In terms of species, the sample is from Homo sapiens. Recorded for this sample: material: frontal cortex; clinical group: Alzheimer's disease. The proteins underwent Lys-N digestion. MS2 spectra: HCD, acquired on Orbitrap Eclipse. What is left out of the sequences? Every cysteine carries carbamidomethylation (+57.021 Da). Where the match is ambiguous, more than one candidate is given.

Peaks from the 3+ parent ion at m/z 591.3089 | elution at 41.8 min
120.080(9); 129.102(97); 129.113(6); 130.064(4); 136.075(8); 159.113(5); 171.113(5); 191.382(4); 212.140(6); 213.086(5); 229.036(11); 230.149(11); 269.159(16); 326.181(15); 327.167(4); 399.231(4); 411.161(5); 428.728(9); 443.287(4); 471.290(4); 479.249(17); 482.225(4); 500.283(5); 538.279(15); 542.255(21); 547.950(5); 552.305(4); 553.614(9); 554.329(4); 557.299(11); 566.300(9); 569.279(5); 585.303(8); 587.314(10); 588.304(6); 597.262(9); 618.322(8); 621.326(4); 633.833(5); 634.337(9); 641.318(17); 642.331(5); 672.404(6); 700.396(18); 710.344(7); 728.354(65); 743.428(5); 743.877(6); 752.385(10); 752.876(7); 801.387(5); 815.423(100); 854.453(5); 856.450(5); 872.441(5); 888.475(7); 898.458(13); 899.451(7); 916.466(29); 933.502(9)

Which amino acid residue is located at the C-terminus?
Leucine or isoleucine, symbol L/I.

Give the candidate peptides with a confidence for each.
IRETSLDTKSVSEGHL
Est. probability: 99%
Next best: none in contention

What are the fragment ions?
| m/z | ion |
|---|---|
| 269.159 | y(2) |
| 326.181 | y(3) |
| 542.255 | y(5) |
| 641.318 | y(6) |
| 728.354 | y(7) |
| 856.450 | y(8) |
| 428.728 | y(8)(2+) |
| 479.249 | y(9)(2+) |
| 553.614 | y(15)(3+) |
| 399.231 | b(3) |
| 500.283 | b(4) |
| 587.314 | b(5) |
| 700.396 | b(6) |
| 815.423 | b(7) |
| 916.466 | b(8) |
| 566.300 | b(10)(2+) |
| 752.385 | b(14)(2+) |
| 710.344 | y(7)-H2O |
| 898.458 | b(8)-H2O |
| 899.451 | b(8)-NH3 |
| 557.299 | b(10)-H2O(2+) |
| 743.877 | b(14)-NH3(2+) |
| 672.404 | a(6) |
| 888.475 | a(8) |
| 585.303 | precursor-H2O(3+) |
| 212.140 | TK-H2O internal |
| 230.149 | TK internal |
| 411.161 | SEGH internal |
| 129.113 | imm. R |